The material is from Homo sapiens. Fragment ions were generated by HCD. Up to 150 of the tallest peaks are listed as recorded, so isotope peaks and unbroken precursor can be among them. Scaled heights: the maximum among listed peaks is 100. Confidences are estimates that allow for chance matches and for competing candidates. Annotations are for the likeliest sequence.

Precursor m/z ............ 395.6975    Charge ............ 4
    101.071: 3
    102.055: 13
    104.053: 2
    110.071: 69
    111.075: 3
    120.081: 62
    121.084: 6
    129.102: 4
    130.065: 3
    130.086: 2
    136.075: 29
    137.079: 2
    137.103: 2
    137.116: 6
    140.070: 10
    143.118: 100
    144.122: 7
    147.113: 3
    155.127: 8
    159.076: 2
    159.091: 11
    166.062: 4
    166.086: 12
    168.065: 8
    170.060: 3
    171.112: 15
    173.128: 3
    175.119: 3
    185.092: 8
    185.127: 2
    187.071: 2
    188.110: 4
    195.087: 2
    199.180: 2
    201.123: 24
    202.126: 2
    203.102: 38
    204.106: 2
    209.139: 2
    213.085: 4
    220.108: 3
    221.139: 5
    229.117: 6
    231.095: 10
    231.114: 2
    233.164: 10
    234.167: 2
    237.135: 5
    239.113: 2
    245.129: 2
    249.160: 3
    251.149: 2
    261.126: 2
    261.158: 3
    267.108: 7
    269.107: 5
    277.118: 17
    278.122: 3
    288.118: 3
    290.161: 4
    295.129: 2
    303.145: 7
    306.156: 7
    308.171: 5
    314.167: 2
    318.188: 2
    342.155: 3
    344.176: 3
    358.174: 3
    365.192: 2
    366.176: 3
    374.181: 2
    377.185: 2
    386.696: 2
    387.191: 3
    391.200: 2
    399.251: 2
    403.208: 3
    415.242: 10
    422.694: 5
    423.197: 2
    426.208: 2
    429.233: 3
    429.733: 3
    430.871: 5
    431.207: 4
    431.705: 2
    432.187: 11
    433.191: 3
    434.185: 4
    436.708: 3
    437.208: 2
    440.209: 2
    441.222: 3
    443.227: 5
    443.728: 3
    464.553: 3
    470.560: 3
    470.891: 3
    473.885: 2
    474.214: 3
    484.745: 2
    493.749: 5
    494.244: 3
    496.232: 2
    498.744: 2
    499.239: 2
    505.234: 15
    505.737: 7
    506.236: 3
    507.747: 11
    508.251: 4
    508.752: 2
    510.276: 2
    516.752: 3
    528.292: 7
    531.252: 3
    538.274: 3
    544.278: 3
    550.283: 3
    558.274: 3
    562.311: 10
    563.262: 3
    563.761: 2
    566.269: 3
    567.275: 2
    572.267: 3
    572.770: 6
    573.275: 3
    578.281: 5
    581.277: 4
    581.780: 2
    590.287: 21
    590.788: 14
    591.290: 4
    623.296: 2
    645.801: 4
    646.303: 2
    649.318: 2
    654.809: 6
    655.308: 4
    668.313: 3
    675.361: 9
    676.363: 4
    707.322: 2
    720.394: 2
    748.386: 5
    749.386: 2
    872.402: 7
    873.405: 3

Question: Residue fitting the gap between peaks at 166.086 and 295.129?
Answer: The spacing of 129.043 matches glutamate (E), whose residue mass is 129.043.

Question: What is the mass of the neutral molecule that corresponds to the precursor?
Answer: 1578.761 Da, calculated as (m/z − 1.00728) × 4.

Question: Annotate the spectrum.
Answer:
ion	m/z
imm(E)	102.055
imm(H)	110.071
imm(H) isotope	111.075
imm(F)	120.081
imm(F) isotope	121.084
a2	143.118
a2 isotope	144.122
int(EG-CO)	159.076
y1	166.086
b2	171.112
int(EG)	187.071
int(HG)	195.087
int(TE-CO)	203.102
int(TE-CO) isotope	204.106
int(HV-CO)	209.139
int(TE-H2O)	213.085
int(TE)	231.095
int(HV)	237.135
int(HE-CO)	239.113
int(LH)	251.149
int(HE)	267.108
y2-H2O	277.118
y2-H2O isotope	278.122
int(TEG)	288.118
y2	295.129
int(GLH)	308.171
int(HGF)	342.155
int(GLHG)	365.192
int(VHE)	366.176
y3	432.187
y3 isotope	433.191
y7^2+	436.708
y7^2+ isotope	437.208
b5-H2O	440.209
int(GFHV)	441.222
y12^3+	470.560
y12^3+ isotope	470.891
y8-H2O^2+	496.232
y8^2+	505.234
y8^2+ isotope	505.737
y8^2+ 2nd isotope	506.236
y4	531.252
y10-H2O^2+	581.277
y10-H2O^2+ isotope	581.780
y10^2+	590.287
y10^2+ isotope	590.788
y10^2+ 2nd isotope	591.290
y11-H2O^2+	645.801
y11-H2O^2+ isotope	646.303
y11^2+	654.809
y11^2+ isotope	655.308
y5	668.313
y7	872.402
y7 isotope	873.405

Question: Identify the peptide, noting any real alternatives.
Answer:
  GLTEGLHGFHVHEF (very strong)

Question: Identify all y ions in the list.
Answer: y1, y2, y3, y4, y5, y7, y8, y10, y11 and y12.